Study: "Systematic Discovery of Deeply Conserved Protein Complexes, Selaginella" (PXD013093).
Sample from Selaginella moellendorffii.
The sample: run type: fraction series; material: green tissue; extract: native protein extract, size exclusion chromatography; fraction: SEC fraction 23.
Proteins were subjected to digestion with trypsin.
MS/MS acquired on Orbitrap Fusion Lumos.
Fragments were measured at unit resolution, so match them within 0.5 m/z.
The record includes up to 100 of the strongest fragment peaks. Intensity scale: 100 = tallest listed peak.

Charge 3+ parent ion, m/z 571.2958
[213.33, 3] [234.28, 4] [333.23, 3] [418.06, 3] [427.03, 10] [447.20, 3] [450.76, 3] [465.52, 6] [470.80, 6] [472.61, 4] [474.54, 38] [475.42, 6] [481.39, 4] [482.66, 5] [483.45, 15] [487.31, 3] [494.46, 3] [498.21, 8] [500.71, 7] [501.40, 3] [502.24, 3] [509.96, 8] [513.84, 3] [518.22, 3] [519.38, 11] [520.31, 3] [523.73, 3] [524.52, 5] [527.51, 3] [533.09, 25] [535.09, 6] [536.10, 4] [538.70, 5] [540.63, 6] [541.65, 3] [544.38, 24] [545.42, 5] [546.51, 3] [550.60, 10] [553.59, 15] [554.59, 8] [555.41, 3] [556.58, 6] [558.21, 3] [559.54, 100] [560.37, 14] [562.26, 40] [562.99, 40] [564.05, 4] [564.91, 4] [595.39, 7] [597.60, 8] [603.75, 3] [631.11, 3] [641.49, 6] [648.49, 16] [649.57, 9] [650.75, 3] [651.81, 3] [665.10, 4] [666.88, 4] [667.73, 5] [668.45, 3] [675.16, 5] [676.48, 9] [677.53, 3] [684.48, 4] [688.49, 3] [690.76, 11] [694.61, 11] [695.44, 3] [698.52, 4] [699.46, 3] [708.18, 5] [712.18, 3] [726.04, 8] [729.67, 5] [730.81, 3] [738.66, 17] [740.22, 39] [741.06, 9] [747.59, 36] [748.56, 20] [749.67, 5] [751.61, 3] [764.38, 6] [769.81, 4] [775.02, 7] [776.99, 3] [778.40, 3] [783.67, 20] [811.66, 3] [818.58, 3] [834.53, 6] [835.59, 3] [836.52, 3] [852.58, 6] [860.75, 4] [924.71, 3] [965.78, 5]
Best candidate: M[Oxidation]ATGFAVGTLVEWVSK 99%
Monoisotopic mass: 1710.8651 Da; Precursor error: +0.3 ppm; Measured neutral mass: 1710.866 Da
Peak identities:
ion	m/z
y2+	234.28
y4+	519.38
y5+	648.49
y7+	860.75
y9++	509.96
y10++	559.54
b6+	595.39
b7+	694.61
b8+	751.61
b9+	852.58
b9++	427.03
b10++	483.45
b11++	533.09
b13++	690.76
b14++	740.22
y10-H2O++	550.60
y14-H2O++	738.66
b7-H2O+	676.48
b10-H2O++	474.54
y6+ or y14++	747.59
y4+ isotope	520.31
y5+ isotope	649.57
b7-H2O+ isotope	677.53
b7+ isotope	695.44